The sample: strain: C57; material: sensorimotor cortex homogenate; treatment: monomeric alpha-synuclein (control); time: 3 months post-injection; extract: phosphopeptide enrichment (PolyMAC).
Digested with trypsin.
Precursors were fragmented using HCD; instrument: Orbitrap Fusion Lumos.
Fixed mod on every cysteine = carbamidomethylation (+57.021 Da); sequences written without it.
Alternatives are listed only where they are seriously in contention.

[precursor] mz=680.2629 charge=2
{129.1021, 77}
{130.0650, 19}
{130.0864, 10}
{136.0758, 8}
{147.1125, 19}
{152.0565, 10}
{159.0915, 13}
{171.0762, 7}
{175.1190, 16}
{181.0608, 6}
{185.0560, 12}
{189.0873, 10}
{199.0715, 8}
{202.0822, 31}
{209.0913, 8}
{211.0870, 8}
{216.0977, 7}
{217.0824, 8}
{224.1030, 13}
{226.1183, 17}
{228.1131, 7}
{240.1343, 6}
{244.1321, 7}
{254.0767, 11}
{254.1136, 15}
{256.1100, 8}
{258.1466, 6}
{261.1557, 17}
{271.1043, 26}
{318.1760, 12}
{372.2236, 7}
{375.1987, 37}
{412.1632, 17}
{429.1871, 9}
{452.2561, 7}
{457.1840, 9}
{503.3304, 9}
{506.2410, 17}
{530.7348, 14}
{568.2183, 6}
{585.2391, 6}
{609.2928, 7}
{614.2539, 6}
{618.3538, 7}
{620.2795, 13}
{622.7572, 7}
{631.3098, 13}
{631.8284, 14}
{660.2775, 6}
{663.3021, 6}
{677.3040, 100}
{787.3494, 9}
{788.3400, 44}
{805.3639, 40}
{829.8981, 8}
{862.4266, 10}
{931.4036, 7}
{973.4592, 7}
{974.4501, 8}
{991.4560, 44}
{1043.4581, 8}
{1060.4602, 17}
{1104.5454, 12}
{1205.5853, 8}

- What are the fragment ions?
  147.11 (y1) | 261.16 (y2) | 318.18 (y3) | 375.20 (y4) | 506.24 (y5) | 620.28 (y6) | 677.30 (y7) | 805.36 (y8) | 202.08 (b2) | 129.10 (y1-H2O) | 130.09 (y1-NH3) | 244.13 (y2-NH3) | 660.28 (y7-NH3) | 788.34 (y8-NH3) | 1060.46 (y10-H3PO4) | 530.73 (y10-H3PO4(2+)) | 185.06 (b2-NH3) | 271.10 (b3-H3PO4) | 457.18 (b4-H3PO4) | 585.24 (b5-H3PO4) | 159.09 (Imm-W)

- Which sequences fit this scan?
  SNS[Phospho]WQGNMGGNK, probability 99%

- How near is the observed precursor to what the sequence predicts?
  The error is +2.8 ppm, given a calculated m/z of 680.2610.